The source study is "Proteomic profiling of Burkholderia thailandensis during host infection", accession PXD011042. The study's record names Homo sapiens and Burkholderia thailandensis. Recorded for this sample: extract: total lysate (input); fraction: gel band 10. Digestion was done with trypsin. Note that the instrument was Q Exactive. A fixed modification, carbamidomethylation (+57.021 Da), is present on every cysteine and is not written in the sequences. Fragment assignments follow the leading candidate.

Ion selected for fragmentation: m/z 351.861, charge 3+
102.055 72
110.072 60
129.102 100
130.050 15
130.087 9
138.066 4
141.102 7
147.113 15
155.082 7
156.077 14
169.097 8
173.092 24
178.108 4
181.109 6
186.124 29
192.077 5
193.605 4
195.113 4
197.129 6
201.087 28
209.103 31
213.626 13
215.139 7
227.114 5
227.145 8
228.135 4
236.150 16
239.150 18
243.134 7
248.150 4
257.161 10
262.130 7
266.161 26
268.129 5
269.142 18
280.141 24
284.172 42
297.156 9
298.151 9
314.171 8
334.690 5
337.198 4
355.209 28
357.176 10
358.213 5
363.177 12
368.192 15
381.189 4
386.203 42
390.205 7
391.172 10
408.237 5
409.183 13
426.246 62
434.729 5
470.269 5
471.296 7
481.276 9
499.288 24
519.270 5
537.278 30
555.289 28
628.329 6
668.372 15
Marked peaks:
147.11 → y1 +K
284.17 → y2 +H
355.21 → y3 +A
178.11 → y3(2+)
426.25 → y4 +A
213.63 → y4(2+)
555.29 → y5 +E
668.37 → y6 +L
334.69 → y6(2+)
434.73 → y8(2+) +AE
186.12 → b2 +GK
257.16 → b3 +A
386.20 → b4 +E
193.61 → b4(2+)
499.29 → b5 +L
628.33 → b6 +E
129.10 → y1-H2O
130.09 → y1-NH3
266.16 → y2-H2O
337.20 → y3-H2O
408.24 → y4-H2O
537.28 → y5-H2O
269.14 → y5-H2O(2+)
390.21 → y7-H2O(2+)
169.10 → b2-NH3
239.15 → b3-H2O
368.19 → b4-H2O
481.28 → b5-H2O
471.30 → a5
173.09 → int AE-CO
181.11 → int AH-CO
201.09 → int AE
209.10 → int AH
215.14 → int EL-CO
243.13 → int EL
280.14 → int AAH
314.17 → int AEL
409.18 → int EAAH
102.06 → immonium E
110.07 → immonium H
Proposed peptides: {"GKAELEAAHK": "almost certain, 99%"}
Formula: C45H76N14O15
Matched intensity: 83%
Bonds covered: 8 of 9
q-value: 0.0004
Protein: ATP synthase subunit b (atpF, Q2STE5)
Protein positions: 50-59
Neutral mass: 1052.561 Da